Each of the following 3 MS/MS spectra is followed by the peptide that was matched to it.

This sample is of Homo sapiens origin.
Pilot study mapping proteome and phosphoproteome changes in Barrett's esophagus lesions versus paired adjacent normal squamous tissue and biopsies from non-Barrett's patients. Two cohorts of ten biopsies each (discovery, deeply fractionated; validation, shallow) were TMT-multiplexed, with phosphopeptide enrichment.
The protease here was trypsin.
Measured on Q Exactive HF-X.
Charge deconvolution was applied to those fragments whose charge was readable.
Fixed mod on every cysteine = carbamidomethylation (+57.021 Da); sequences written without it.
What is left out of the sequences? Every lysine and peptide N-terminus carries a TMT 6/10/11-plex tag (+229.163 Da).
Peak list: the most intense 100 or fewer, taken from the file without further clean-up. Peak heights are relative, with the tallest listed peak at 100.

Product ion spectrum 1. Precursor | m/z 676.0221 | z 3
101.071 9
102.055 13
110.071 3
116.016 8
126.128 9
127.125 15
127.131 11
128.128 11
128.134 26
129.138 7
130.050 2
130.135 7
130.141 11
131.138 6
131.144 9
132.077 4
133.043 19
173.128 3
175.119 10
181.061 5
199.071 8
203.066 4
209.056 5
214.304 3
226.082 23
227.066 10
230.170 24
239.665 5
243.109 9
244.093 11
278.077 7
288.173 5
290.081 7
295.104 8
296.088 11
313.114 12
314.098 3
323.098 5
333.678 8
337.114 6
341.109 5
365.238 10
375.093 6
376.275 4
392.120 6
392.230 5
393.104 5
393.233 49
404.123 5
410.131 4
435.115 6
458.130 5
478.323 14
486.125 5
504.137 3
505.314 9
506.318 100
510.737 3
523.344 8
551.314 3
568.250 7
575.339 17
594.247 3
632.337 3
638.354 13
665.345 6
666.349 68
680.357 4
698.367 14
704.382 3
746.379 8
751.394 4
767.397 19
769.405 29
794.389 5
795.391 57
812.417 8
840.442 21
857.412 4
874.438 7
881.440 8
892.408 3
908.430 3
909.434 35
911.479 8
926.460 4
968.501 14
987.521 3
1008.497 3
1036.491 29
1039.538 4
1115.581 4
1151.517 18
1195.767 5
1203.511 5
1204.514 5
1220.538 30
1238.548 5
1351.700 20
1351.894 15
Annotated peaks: 769.405 is b5; 128.134 is tag reporter; 230.170 is tag ion; 840.442 is b6; 127.125 is tag reporter; 698.367 is b4; 968.501 is b8; 102.055 is immonium E; 127.131 is tag reporter; 130.141 is tag reporter; 128.128 is tag reporter; 175.119 is y1; 101.071 is immonium Q; 126.128 is tag reporter; 131.144 is tag reporter; 911.479 is b7; 746.379 is y7; 129.138 is tag reporter; 874.438 is y8; 130.135 is tag reporter; 131.138 is tag reporter; 751.394 is b5-18; 680.357 is b4-18; 1039.538 is b9; 1115.581 is y11; 857.412 is y8-17; 632.337 is y6; 551.314 is b3-18; 987.521 is y9; 110.071 is immonium H
Peptide call: HTTEAAAGALQNITAGDR
Match confidence: 90%

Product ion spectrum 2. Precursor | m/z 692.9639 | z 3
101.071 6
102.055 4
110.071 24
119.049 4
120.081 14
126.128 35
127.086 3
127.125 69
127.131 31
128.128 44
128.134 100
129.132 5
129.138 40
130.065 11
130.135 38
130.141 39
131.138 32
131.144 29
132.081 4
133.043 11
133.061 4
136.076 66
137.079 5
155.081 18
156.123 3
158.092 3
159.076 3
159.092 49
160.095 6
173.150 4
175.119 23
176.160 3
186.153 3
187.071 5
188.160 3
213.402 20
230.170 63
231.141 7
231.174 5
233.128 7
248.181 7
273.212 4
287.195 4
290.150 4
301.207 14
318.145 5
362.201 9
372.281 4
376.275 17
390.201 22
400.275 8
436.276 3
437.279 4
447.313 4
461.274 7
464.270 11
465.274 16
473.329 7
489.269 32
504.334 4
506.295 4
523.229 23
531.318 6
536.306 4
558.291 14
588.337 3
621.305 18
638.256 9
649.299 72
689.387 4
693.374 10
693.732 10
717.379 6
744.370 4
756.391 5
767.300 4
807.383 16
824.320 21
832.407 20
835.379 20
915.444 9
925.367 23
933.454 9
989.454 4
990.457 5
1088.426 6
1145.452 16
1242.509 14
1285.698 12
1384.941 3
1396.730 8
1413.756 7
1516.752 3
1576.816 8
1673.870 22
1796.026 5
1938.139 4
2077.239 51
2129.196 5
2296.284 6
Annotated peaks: 128.134 is tag reporter; 649.299 is b3; 127.125 is tag reporter; 136.076 is immonium Y; 230.170 is tag ion; 159.092 is immonium W; 128.128 is tag reporter; 129.138 is tag reporter; 130.141 is tag reporter; 130.135 is tag reporter; 126.128 is tag reporter; 489.269 is b2; 131.138 is tag reporter; 127.131 is tag reporter; 131.144 is tag reporter; 925.367 is y8; 523.229 is y4; 175.119 is y1; 390.201 is b1; 824.320 is y7; 835.379 is b4; 155.081 is PG internal; 621.305 is a3; 807.383 is a4; 1145.452 is y10; 1242.509 is y11; 133.043 is immonium C(cam); 638.256 is y5; 461.274 is a2; 160.095 is immonium W iso1; 1088.426 is y9; 187.071 is GE internal; 137.079 is immonium Y iso1; 318.145 is PGY internal; 231.174 is tag ion iso1; 129.132 is tag reporter; 102.055 is immonium E; 767.300 is y6; 989.454 is b6; 127.086 is PG-28 internal; 158.092 is y1-17; 159.076 is TG internal
Peptide call: CVCWPGYTGEDCSTR
Match confidence: 99%

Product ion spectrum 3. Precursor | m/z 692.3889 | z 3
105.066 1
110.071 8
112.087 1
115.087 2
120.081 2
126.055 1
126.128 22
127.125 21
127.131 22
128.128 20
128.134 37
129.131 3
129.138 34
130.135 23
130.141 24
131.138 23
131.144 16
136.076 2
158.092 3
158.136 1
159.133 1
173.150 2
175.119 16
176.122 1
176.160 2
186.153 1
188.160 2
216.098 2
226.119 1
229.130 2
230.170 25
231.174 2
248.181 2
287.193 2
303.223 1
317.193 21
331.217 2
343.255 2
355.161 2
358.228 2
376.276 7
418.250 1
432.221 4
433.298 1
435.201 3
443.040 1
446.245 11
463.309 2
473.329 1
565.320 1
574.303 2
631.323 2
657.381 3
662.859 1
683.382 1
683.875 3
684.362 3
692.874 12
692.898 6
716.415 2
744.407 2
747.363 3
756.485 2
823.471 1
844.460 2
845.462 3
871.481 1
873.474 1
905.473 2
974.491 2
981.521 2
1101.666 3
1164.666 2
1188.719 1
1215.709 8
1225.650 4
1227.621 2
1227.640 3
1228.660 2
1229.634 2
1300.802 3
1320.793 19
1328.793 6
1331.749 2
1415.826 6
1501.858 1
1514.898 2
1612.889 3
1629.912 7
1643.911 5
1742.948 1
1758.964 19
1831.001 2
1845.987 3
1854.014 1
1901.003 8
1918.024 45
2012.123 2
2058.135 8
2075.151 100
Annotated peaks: 2075.151 is parent; 128.134 is tag reporter; 129.138 is tag reporter; 230.170 is tag ion; 130.141 is tag reporter; 130.135 is tag reporter; 131.138 is tag reporter; 126.128 is tag reporter; 127.131 is tag reporter; 127.125 is tag reporter; 317.193 is y3; 128.128 is tag reporter; 1758.964 is b12; 175.119 is y1; 131.144 is tag reporter; 446.245 is b2; 1215.709 is b7; 1629.912 is y13; 1328.793 is b8; 1415.826 is b9; 432.221 is y4; 1101.666 is b6; 158.092 is y1-17; 747.363 is y7; 129.131 is tag reporter; 1612.889 is y13-17; 1300.802 is a8; 331.217 is b1; 1331.749 is y10; 631.323 is b4; 231.174 is tag ion iso1; 974.491 is y9; 1514.898 is b10; 229.130 is y2-17; 744.407 is b5; 716.415 is a5; 574.303 is b3; 1501.858 is y12; 418.250 is a2; 112.087 is immonium R-17; 303.223 is a1; 176.122 is y1 iso1
Peptide call: TDQGIKNLSVEDAAR
Match confidence: 99%